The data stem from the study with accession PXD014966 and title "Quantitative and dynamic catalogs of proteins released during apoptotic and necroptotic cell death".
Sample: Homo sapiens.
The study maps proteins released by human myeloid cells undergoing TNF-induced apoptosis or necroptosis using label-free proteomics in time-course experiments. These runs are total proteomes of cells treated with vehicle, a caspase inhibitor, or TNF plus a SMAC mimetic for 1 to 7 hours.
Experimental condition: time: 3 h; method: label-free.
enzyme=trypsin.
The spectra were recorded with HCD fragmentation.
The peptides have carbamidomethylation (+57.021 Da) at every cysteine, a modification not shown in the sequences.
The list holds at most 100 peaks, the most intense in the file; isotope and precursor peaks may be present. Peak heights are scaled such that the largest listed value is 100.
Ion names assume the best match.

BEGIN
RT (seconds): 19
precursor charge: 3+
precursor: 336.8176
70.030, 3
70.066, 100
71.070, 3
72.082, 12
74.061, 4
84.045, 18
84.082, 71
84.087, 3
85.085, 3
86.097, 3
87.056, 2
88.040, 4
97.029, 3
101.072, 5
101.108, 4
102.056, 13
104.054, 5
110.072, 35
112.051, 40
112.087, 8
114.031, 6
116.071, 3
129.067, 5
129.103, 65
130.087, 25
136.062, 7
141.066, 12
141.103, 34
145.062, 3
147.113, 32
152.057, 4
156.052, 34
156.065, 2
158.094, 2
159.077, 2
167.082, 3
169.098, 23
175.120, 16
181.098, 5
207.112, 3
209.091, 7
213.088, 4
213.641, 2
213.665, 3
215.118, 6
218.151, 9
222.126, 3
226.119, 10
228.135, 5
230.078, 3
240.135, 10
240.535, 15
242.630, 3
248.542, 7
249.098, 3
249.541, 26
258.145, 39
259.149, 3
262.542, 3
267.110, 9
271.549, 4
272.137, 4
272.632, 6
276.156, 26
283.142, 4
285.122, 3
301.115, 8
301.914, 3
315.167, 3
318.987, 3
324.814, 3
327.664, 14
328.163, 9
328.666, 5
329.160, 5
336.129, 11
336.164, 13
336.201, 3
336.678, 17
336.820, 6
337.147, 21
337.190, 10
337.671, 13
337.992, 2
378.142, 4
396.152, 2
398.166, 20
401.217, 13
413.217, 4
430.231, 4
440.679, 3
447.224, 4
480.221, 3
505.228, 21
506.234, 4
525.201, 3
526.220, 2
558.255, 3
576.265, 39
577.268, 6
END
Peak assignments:
y_1	147.11
y_1++	74.06
y_2	276.16
y_3	413.22
y_3++	207.11
y_4++	242.63
b_2	267.11
b_3	396.15
b_4	525.20
y_1-H2O	129.10
y_1-NH3	130.09
y_2-H2O	258.15
b_2-H2O	249.10
b_3-H2O	378.14
p+++	336.82
immonium E-H2O	84.05
immonium K-NH3	84.08
immonium K	101.11
immonium E	102.06
immonium H	110.07
immonium K-NH3 13C	85.09
y_2-H2O 13C	259.15
Rank 1: HEEEAHEK - secure
PTMs: none
Calculated mass: 1007.4308 Da
Matched intensity: 33%
Bond coverage: 6 of 7
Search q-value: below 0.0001
Taxon: Homo sapiens
Precursor neutral mass: 1007.431 Da